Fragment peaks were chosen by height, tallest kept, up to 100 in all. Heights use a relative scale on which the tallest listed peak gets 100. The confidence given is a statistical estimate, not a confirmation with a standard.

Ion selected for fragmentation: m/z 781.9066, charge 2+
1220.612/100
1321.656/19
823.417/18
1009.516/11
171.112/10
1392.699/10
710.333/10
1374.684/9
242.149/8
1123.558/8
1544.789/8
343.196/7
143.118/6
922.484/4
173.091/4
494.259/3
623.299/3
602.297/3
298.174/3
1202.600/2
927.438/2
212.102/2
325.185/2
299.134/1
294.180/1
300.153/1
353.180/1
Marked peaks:
int. TA 173.091
b2 242.149
b3-H2O 325.185
b3 343.196
y12-NH3++ 602.297
y12-H2O 1202.600
y12 1220.612
y13 1321.656
Rank 1: (ac)-AKTGVFDSDPTAIAK (confidence 0.60); or other (confidence 0.40)
Neutral mass: 1561.799 Da

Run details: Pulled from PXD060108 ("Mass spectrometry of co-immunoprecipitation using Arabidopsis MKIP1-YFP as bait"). The biological source of the sample is Arabidopsis thaliana. Recorded for this sample: strain: Col-0; extract: anti-YFP co-immunoprecipitate. Proteins were proteolysed with trypsin. The experiment used Q Exactive as its mass spectrometer. Fragment peaks have been charge-reduced to 1+ wherever their charge could be determined.